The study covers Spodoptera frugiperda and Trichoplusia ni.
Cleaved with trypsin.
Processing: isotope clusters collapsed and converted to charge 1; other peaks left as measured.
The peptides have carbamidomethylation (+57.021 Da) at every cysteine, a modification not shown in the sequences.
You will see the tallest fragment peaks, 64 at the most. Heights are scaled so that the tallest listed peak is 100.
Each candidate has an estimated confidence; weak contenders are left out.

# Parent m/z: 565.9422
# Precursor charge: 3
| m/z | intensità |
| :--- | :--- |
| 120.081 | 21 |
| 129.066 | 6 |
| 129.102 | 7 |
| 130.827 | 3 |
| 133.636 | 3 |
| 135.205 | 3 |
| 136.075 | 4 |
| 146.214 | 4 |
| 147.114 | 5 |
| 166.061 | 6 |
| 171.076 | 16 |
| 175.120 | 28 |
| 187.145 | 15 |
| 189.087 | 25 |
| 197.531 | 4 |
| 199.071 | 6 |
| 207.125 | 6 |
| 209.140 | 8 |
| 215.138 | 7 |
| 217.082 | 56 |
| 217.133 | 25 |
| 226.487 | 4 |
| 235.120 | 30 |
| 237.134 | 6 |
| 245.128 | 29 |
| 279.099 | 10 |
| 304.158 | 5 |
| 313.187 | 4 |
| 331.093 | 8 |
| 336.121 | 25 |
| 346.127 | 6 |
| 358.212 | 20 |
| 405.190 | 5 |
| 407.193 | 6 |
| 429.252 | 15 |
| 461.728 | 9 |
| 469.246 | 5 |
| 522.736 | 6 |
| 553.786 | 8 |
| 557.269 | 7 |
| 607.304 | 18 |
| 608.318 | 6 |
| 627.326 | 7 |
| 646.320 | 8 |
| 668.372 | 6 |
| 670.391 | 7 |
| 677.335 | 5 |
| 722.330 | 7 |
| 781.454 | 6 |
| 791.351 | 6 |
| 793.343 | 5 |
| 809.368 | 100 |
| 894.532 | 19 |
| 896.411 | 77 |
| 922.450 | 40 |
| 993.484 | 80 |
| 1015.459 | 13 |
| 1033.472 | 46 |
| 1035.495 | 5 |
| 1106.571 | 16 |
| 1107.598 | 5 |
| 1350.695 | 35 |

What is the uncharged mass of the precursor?
Take the m/z, subtract 1.00728, multiply what remains by 3, and you get 1694.805 Da.

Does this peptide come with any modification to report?
The answer is no.

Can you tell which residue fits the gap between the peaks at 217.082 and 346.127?
Here the gap is 129.045, a match for glutamate (E) with its residue mass of 129.043.

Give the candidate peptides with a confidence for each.
#1 TDEPFLAISDTGHHR (confidence 99%)

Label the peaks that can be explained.
immonium F = 120.081 | y1 = 175.120 | a2 = 189.087 | b2-H2O = 199.071 | b2 = 217.082 | int. PF-CO = 217.133 | int. PF = 245.128 | y5++ = 304.158 | b3 = 346.127 | int. PFL = 358.212 | y7++ = 405.190 | int. PFLA = 429.252 | y8++ = 461.728 | y10++ = 553.786 | y5 = 607.304 | y11++ = 627.326 | y6 = 722.330 | y7-H2O = 791.351 | y7 = 809.368 | y8 = 922.450 | y9 = 993.484 | y10 = 1106.571 | y12 = 1350.695